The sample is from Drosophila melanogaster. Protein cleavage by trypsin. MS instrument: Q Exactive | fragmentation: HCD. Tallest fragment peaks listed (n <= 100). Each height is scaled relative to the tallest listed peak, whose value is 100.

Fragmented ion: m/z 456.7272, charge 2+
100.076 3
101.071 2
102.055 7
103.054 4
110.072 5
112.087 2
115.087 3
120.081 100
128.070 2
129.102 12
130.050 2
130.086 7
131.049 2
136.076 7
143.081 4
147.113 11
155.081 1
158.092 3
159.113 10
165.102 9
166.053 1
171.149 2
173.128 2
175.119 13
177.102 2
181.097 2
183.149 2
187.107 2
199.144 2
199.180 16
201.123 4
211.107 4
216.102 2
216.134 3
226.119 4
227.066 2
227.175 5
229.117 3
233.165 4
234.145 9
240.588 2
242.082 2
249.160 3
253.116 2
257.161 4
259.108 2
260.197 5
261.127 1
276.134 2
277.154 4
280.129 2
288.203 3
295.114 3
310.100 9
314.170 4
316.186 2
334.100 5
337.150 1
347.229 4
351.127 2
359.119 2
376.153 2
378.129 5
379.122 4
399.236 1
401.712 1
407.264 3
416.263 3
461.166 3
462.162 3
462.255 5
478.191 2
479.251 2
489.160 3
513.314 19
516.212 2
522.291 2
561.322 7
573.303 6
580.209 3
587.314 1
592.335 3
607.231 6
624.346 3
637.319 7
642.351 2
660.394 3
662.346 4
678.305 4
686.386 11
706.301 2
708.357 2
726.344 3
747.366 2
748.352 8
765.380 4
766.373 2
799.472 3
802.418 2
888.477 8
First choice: FQDDFLK (high)
Modifications: none
Monoisotopic mass: 911.4389 Da
Bond coverage: 6 of 6
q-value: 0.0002
From protein: Lysine-specific demethylase 5 (Kdm5, Q9VMJ7)
Stretches of unproven order: none
Peaks accounted for: {"101.071": "Imm-Q", "120.081": "Imm-F", "129.102": "y1-18", "130.086": "y1-17", "147.113": "y1", "259.108": "b2-17", "260.197": "y2", "276.134": "b2", "359.119": "int(QDD)", "378.129": "int(DDF)", "407.264": "y3", "489.160": "b4-17", "522.291": "y4", "637.319": "y5", "747.366": "y6-18", "748.352": "y6-17", "765.380": "y6"}